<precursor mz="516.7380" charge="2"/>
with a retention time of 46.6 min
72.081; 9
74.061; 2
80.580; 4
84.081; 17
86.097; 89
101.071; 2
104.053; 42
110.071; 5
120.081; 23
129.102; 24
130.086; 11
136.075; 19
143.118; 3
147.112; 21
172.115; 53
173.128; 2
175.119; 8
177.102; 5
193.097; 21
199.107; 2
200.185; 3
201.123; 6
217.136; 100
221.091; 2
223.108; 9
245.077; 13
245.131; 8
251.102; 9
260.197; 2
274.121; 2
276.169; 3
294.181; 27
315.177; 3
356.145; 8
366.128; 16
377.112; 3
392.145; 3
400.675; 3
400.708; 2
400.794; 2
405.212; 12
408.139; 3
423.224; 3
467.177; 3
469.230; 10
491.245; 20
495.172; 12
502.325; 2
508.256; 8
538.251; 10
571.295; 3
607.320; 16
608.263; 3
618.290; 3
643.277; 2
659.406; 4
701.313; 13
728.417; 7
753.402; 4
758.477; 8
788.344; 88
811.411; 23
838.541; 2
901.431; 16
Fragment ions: 147.112 y1; 294.181 y2; 423.224 y3; 538.251 y4; 701.313 y5; 788.344 y6; 901.431 y7; 245.131 b2; 129.102 y1-H2O; 130.086 y1-NH3; 276.169 y2-H2O; 405.212 y3-H2O; 217.136 a2; 173.128 internal IS-CO; 201.123 internal IS; 223.108 internal SY-CO; 245.077 internal DE; 251.102 internal SY; 366.128 internal SYD; 392.145 internal DEF; 408.139 internal YDE; 495.172 internal SYDE; 84.081 immonium K-NH3; 86.097 immonium L/I; 104.053 immonium M; 120.081 immonium F; 136.075 immonium Y
Rank 1: MISYDEFK - 99%
Mods: none | Molecular formula: C47H69N9O15S | Calculated mass: 1031.4634 Da | Mass error: -1.9 ppm | Backbone bonds with an ion: 7 of 7 | Taxon: Schistosoma mansoni | Measured neutral mass: 1031.461 Da | Order not fixed by the main ion series: none

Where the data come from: The sample material stems from Schistosoma mansoni. The sample: material: esophageal fragment of adult worm; time: adult, 45 days after mouse infection. The protease used was trypsin. The mass spectrometer used for acquisition was Q Exactive HF.